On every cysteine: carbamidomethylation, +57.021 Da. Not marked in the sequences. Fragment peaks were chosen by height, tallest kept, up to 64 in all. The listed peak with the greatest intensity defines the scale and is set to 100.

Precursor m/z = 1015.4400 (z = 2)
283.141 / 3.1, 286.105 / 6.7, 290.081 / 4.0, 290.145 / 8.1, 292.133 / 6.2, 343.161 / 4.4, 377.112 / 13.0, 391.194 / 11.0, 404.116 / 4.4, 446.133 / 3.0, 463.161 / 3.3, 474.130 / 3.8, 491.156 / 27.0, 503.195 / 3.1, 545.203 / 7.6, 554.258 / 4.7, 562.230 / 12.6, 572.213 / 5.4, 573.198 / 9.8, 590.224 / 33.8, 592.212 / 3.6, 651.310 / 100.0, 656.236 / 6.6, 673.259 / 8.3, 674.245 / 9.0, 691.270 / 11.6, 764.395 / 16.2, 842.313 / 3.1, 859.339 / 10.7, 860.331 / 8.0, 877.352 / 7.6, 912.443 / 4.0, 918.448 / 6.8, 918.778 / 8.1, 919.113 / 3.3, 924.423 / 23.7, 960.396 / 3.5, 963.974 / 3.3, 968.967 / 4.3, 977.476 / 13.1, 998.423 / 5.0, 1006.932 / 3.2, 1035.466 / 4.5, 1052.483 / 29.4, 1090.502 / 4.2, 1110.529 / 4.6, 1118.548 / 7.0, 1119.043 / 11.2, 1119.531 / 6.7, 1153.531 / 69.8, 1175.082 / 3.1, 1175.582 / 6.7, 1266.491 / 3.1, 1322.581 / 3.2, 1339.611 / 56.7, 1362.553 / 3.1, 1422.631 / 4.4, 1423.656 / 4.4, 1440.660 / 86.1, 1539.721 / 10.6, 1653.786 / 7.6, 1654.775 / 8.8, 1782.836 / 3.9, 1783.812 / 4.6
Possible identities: {"SCENVTWTQCLPYTDR": "firm"}
Modified residues: only the fixed ones
Precursor mass error: -0.7 ppm
Share of listed intensity explained: 78%
Cleavages seen: 12 of 15
From protein: NADH-quinone oxidoreductase subunit D (nuoD, Q1D8S7)
Measured neutral mass: 2028.865 Da
Peak labels: 290.081 [int. CE] | 290.145 [y2] | 343.161 [int. ENV] | 377.112 [b3] | 391.194 [y3] | 463.161 [a4] | 474.130 [b4-NH3] | 491.156 [b4] | 503.195 [int. CENV] | 554.258 [y4] | 562.230 [a5] | 572.213 [b5-H2O] | 573.198 [b5-NH3] | 590.224 [b5] | 651.310 [y5] | 673.259 [b6-H2O] | 674.245 [b6-NH3] | 691.270 [b6] | 764.395 [y6] | 859.339 [b7-H2O] | 860.331 [b7-NH3] | 877.352 [b7] | 924.423 [y7] | 960.396 [b8-H2O] | 1006.932 [p-NH3++] | 1035.466 [y8-NH3] | 1052.483 [y8] | 1153.531 [y9] | 1266.491 [b10] | 1322.581 [y10-NH3] | 1339.611 [y10] | 1362.553 [b11-NH3] | 1440.660 [y11] | 1539.721 [y12]

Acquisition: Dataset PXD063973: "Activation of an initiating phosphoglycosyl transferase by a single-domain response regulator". This one is from Myxococcus xanthus DK 1622. Recorded for this sample: strain: DK1622 background; material: cells. Proteolytic enzyme: trypsin. Peptides were fragmented with HCD and the spectra were recorded on Orbitrap Exploris 480.